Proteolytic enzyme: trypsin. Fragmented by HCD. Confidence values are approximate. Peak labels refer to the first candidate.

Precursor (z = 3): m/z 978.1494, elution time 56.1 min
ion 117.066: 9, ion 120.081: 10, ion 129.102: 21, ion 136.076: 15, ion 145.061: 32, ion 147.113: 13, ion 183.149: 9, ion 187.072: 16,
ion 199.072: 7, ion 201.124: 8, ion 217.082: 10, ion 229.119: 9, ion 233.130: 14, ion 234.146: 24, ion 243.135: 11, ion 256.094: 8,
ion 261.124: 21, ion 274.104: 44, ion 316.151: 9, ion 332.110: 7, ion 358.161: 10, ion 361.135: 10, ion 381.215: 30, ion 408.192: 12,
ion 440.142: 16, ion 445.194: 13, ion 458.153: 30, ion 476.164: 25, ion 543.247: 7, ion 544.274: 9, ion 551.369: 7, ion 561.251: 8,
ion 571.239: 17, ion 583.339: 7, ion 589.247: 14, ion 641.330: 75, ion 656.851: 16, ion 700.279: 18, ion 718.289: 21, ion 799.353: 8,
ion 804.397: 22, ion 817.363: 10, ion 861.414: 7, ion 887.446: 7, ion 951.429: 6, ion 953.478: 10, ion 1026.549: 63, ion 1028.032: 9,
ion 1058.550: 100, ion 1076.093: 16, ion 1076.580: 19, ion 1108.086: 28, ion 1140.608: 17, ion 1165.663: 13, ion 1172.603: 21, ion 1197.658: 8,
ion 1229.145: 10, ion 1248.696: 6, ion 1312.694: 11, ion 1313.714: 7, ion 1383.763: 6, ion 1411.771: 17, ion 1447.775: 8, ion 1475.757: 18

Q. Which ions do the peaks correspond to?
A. 117.066: a2; 120.081: imm F; 129.102: y1-H2O; 136.076: imm Y; 145.061: b2; 147.113: y1; 187.072: internal GE; 199.072: internal ES-H2O; 201.124: internal TV; 217.082: internal ES; 229.119: internal DL; 233.130: internal YP-CO; 234.146: y2; 243.135: internal LE; 256.094: b3-H2O; 261.124: internal YP; 274.104: b3; 316.151: internal SDL; 332.110: internal ESD; 358.161: internal DLE; 361.135: b4; 381.215: y3; 408.192: internal PYF; 445.194: internal ESDL; 458.153: b5-H2O; 476.164: b5; 544.274: y4; 551.369: internal PIAIR; 561.251: a6; 571.239: b6-H2O; 589.247: b6; 641.330: y5; 700.279: b7-H2O; 718.289: b7; 799.353: b8-H2O; 804.397: y6; 817.363: b8; 861.414: y14++; 951.429: y7; 953.478: y16++; 1026.549: y18-CH4SO++; 1058.550: y18++; 1108.086: y19++; 1140.608: y20-CH4SO++; 1172.603: y20++; 1229.145: y21++

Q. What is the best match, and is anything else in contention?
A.
#1 SGESDLEVPIAIRPTSETVM[Oxidation]YPYFSK, high, 99%

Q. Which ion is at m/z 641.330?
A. The peak at m/z 641.330 is assigned to y5, which represents the last 5 residues (PYFSK), charge 1+.

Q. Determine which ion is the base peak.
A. The annotation at m/z 1058.550 is y18++, which stands for the last 18 residues (PIAIRPTSETVMYPYFSK), charge 2+.

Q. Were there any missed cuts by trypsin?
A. Count: 0.